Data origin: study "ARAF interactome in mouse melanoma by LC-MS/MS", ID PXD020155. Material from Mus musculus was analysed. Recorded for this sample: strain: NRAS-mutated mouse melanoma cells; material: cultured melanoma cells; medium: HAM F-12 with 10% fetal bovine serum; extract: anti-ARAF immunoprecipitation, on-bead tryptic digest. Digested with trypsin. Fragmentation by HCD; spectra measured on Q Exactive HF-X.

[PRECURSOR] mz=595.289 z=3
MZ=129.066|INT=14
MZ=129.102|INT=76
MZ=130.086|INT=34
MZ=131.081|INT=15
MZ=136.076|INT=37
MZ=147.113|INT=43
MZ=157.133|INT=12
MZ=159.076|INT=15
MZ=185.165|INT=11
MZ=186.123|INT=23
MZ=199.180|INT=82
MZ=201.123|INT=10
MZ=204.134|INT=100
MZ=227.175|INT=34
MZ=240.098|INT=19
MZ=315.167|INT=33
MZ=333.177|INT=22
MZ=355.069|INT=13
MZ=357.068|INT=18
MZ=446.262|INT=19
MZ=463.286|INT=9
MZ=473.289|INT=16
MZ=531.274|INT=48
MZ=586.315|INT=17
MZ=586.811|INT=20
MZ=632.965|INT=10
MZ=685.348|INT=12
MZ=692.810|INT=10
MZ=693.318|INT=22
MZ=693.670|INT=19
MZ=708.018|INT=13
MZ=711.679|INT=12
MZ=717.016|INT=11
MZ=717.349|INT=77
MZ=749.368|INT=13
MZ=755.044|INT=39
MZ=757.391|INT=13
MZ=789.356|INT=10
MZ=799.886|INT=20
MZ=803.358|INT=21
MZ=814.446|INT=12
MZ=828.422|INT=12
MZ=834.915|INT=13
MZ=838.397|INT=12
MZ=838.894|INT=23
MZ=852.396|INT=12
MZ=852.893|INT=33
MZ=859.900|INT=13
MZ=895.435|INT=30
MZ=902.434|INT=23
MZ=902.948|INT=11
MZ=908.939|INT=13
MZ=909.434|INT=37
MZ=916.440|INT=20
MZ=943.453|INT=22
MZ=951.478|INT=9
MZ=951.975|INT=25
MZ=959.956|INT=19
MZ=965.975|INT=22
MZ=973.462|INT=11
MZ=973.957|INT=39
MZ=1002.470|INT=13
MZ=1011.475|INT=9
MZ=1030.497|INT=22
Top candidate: EQLDNQLDAYMSKTK (confidence 0.90)
PTMs: none
Formula: C75H122N20O28S
Share of listed intensity explained: 19%
Bond coverage: 5 of 14
Protein: Chromatin target of PRMT1 protein (Chtop, Q9CY57)
Taxon: Mus musculus
Order not fixed by the main ion series: E1-L7, Y10-M11, S12-T14
Annotated peaks:
MZ=129.066|INT=14 = ?
MZ=129.102|INT=76 = y1-H2O
MZ=130.086|INT=34 = y1-NH3
MZ=131.081|INT=15 = ?
MZ=136.076|INT=37 = Imm-Y
MZ=147.113|INT=43 = y1
MZ=157.133|INT=12 = ?
MZ=159.076|INT=15 = ?
MZ=185.165|INT=11 = ?
MZ=186.123|INT=23 = ?
MZ=199.180|INT=82 = ?
MZ=201.123|INT=10 = ?
MZ=204.134|INT=100 = ?
MZ=227.175|INT=34 = ?
MZ=240.098|INT=19 = b2-H2O
MZ=315.167|INT=33 = ?
MZ=333.177|INT=22 = ?
MZ=355.069|INT=13 = ?
MZ=357.068|INT=18 = ?
MZ=446.262|INT=19 = y4-NH3
MZ=463.286|INT=9 = y4
MZ=473.289|INT=16 = ?
MZ=531.274|INT=48 = ?
MZ=586.315|INT=17 = ?
MZ=586.811|INT=20 = ?
MZ=632.965|INT=10 = ?
MZ=685.348|INT=12 = ?
MZ=692.810|INT=10 = ?
MZ=693.318|INT=22 = ?
MZ=693.670|INT=19 = ?
MZ=708.018|INT=13 = ?
MZ=711.679|INT=12 = ?
MZ=717.016|INT=11 = ?
MZ=717.349|INT=77 = ?
MZ=749.368|INT=13 = ?
MZ=755.044|INT=39 = ?
MZ=757.391|INT=13 = y6
MZ=789.356|INT=10 = ?
MZ=799.886|INT=20 = ?
MZ=803.358|INT=21 = ?
MZ=814.446|INT=12 = ?
MZ=828.422|INT=12 = y7
MZ=834.915|INT=13 = ?
MZ=838.397|INT=12 = ?
MZ=838.894|INT=23 = ?
MZ=852.396|INT=12 = ?
MZ=852.893|INT=33 = ?
MZ=859.900|INT=13 = ?
MZ=895.435|INT=30 = ?
MZ=902.434|INT=23 = ?
MZ=902.948|INT=11 = ?
MZ=908.939|INT=13 = ?
MZ=909.434|INT=37 = ?
MZ=916.440|INT=20 = ?
MZ=943.453|INT=22 = y8
MZ=951.478|INT=9 = ?
MZ=951.975|INT=25 = ?
MZ=959.956|INT=19 = ?
MZ=965.975|INT=22 = ?
MZ=973.462|INT=11 = ?
MZ=973.957|INT=39 = ?
MZ=1002.470|INT=13 = ?
MZ=1011.475|INT=9 = ?
MZ=1030.497|INT=22 = ?